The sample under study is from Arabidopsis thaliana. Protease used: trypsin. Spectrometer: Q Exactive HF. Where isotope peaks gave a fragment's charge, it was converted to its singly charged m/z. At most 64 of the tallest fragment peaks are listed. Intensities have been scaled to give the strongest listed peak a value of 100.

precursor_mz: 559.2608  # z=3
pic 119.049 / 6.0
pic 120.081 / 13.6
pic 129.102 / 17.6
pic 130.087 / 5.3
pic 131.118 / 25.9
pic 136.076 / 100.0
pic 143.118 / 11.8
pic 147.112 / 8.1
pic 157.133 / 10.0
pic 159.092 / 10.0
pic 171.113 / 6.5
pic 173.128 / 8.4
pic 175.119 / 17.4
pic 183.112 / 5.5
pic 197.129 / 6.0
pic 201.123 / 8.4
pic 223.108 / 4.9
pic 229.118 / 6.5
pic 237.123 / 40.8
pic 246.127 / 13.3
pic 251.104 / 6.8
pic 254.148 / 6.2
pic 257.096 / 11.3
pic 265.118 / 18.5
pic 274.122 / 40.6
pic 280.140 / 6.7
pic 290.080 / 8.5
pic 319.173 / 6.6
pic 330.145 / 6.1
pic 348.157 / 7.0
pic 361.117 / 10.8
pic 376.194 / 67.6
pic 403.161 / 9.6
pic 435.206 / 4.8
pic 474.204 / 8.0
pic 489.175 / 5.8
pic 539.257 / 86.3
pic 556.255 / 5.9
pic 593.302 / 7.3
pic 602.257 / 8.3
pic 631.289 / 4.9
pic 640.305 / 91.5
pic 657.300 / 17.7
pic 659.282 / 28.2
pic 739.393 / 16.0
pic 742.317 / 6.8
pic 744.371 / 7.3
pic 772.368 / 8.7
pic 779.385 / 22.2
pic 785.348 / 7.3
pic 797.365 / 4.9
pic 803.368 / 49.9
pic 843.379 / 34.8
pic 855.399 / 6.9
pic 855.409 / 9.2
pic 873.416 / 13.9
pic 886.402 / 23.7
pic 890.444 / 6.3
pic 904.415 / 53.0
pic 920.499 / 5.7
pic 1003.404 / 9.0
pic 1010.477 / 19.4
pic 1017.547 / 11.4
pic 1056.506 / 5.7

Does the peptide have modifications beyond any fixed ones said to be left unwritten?
Yes, record carbamidomethylation on C2.

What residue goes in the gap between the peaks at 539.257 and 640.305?
The peaks are 101.048 apart, matching threonine (T) with residue mass 101.048.

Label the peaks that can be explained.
{"Y immonium": 136.076, "internal GI-CO": 143.118, "internal GI": 171.113, "y1": 175.119, "internal TY-CO": 237.123, "a2": 246.127, "internal TY": 265.118, "b2": 274.122, "internal C[Carbamidomethyl]E": 290.080, "y3": 319.173, "internal C[Carbamidomethyl]EA": 361.117, "y4": 376.194, "b3": 403.161, "b4": 474.204, "internal C[Carbamidomethyl]EAQ": 489.175, "y5": 539.257, "b5": 602.257, "a6": 631.289, "y6": 640.305, "b6": 659.282, "a7": 744.371, "b7": 772.368, "y7": 803.368, "b8-H2O": 855.399, "b8": 873.416, "y8-H2O": 886.402, "y8": 904.415, "y10-H2O": 1056.506}

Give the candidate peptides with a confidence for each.
LC[Carbamidomethyl]EAQGITYTYGSGR
Probability correct: 99%

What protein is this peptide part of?
Bifunctional dTDP-4-dehydrorhamnose 3,5-epimerase/dTDP-4-dehydrorhamnose reductase (NRS/ER, Q9LQ04), residues 31 to 45 (not unique: other genes encoding it, 1).

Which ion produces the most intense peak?
You are looking at Y immonium at m/z 136.076, which corresponds to the immonium ion of tyrosine.